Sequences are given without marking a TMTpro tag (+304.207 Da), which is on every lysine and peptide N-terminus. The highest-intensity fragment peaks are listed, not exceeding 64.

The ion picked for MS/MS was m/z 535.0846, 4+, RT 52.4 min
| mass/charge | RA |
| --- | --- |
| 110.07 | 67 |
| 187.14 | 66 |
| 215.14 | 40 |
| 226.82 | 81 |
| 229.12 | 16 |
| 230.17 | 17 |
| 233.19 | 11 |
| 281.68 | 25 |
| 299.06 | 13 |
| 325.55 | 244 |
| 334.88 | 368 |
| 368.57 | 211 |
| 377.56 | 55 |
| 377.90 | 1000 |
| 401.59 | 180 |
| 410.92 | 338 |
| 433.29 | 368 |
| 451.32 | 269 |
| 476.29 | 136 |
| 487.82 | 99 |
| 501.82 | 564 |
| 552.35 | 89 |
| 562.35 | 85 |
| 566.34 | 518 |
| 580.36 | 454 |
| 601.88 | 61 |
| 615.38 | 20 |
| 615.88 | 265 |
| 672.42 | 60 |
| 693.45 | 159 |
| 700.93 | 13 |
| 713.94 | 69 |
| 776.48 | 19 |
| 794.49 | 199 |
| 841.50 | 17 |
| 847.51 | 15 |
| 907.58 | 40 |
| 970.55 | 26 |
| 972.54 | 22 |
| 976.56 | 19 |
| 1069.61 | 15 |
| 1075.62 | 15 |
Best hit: KAGHEVITIEK
ID confidence: very high
Alternatives: none close
Chemical formula: C78[13C]21H168N18[15N]6O26
Calculated mass: 2136.3088 Da
Mass error: +0.2 ppm
Share of listed intensity explained: 79%
Bonds covered: 8 of 10
Precursor neutral mass: 2136.309 Da
Annotated peaks: y(1) 451.32 | y(2) 580.36 | y(3) 693.45 | y(4) 794.49 | y(5) 907.58 | b(3)^2 433.29 | b(4)^2 501.82 | b(4)^3 334.88 | b(5)^2 566.34 | b(5)^3 377.90 | b(6)^2 615.88 | b(6)^3 410.92 | b(7)^2 672.42 | y(2)-H2O 562.35 | y(2)-H2O^2 281.68 | y(4)-H2O 776.48 | b(8)-H2O^2 713.94 | int. IT-CO 187.14 | int. IT 215.14 | int. EV 229.12 | immonium H 110.07

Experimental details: Digestion: trypsin. Which instrument? Orbitrap Fusion Lumos.